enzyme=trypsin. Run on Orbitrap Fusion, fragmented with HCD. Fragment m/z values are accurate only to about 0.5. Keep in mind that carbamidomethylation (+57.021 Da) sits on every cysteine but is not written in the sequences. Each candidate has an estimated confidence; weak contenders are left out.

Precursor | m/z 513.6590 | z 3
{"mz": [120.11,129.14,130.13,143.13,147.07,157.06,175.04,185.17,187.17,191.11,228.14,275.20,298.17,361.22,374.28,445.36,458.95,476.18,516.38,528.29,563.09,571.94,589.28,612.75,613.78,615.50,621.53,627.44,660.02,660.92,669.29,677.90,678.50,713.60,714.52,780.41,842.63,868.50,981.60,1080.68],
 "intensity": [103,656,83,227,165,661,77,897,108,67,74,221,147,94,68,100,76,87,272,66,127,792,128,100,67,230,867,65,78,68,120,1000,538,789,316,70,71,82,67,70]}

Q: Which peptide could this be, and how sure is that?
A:
1. LALVDANKVVAAVKK: 99%

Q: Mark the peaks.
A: y13²⁺ at 677.90; b2 at 185.17; y12²⁺ at 621.53; y11²⁺ at 571.94; y14²⁺ at 713.60; a2 at 157.06; y1-H2O at 129.14; y5 at 516.38; y6 at 615.50; y2 at 275.20; y1 at 147.07; b3 at 298.17; y11-H2O²⁺ at 563.09; y4 at 445.36; y14³⁺ at 476.18; y8 at 842.63; y3 at 374.28